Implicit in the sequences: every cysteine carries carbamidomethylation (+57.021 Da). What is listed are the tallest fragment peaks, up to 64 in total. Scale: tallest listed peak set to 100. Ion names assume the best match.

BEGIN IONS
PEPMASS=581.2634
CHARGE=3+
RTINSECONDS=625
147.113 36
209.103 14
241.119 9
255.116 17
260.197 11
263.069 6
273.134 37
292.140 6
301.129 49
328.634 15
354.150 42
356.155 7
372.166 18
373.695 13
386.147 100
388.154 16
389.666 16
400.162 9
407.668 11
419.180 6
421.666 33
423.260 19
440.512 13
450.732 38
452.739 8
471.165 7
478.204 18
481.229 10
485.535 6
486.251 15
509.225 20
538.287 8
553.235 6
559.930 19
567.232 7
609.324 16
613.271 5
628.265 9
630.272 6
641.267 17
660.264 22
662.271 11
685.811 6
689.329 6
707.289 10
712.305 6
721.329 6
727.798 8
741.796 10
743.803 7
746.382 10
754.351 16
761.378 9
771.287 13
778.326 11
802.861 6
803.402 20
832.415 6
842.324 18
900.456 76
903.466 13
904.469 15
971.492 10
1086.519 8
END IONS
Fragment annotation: y1 (147.113); internal AH (209.103); b4++ (255.116); y2 (260.197); internal M(ox)D (263.069); a2 (273.134); internal PGH (292.140); b2 (301.129); b5++ (328.634); b3 (372.166); y6++ (373.695); b6++ (386.147); b7++ (421.666); y3 (423.260); y8++ (450.732); internal AHM(ox)D (471.165); internal PGHAD (478.204); a4 (481.229); y9++ (486.251); b4 (509.225); y4 (538.287); precursor-CH4SO+++ (559.930); b10++ (567.232); y5 (609.324); internal PGHADY (641.267); b12++ (660.264); y12++ (685.811); y13-CH4SO++ (689.329); b6-CH4SO (707.289); y13++ (721.329); b13++ (741.796); y6 (746.382); b6 (771.287); b7-CH4SO (778.326); y14++ (802.861); y7 (803.402); b7 (842.324); y8 (900.456); y9 (971.492); y10 (1086.519)
Shortlist:
1) HYAHM(ox)DAPGHADYIK | very strong
Precursor mass error: +0.3 ppm
Matched intensity: 75%
Cleavages seen: 14 of 14
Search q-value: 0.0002
Residues whose order the peaks leave open: none

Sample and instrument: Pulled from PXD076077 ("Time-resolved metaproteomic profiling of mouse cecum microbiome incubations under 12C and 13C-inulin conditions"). The peptides result from digestion with trypsin. Fragmentation by HCD; spectra measured on Orbitrap Fusion.